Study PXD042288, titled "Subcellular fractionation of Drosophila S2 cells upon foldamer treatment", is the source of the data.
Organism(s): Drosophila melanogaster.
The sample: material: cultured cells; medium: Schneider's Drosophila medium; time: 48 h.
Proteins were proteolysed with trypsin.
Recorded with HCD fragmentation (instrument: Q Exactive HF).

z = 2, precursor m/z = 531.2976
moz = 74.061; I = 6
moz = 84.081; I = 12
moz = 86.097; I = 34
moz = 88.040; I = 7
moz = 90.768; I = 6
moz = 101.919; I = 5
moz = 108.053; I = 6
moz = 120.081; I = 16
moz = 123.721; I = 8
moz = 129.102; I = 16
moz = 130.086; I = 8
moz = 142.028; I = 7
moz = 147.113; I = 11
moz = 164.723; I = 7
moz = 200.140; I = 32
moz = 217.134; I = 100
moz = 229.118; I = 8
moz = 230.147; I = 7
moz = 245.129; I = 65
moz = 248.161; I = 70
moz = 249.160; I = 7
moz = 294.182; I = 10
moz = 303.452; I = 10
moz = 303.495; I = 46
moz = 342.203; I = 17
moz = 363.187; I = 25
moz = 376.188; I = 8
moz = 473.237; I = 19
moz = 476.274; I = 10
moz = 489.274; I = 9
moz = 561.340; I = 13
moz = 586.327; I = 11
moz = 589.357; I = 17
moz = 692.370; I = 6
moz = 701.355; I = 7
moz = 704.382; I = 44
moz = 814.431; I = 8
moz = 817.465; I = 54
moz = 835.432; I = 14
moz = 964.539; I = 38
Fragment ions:
217.134 → a2
248.161 → y2
245.129 → b2
817.465 → y7
704.382 → y6
964.539 → y8
86.097 → imm L/I
363.187 → y3
473.237 → b4
589.357 → y5
342.203 → internal IDL
120.081 → imm F
129.102 → y1-H2O
84.081 → imm K-NH3
147.113 → y1
586.327 → b5
476.274 → y4
489.274 → internal FIDL
814.431 → b7
376.188 → internal FID
229.118 → internal ID
130.086 → y1-NH3
88.040 → imm D
230.147 → y2-H2O
74.061 → imm T
Call: PFIDLLDTK
Match confidence: 0.99
Could also be: nothing close
Modified residues: none
Chemical formula: C50H80N10O15
Theoretical neutral mass: 1060.5805 Da
Mass error: +0.2 ppm
Explained intensity: 77%
Bond coverage: 8 of 8
Organism: Drosophila melanogaster
Observed mass: 1060.581 Da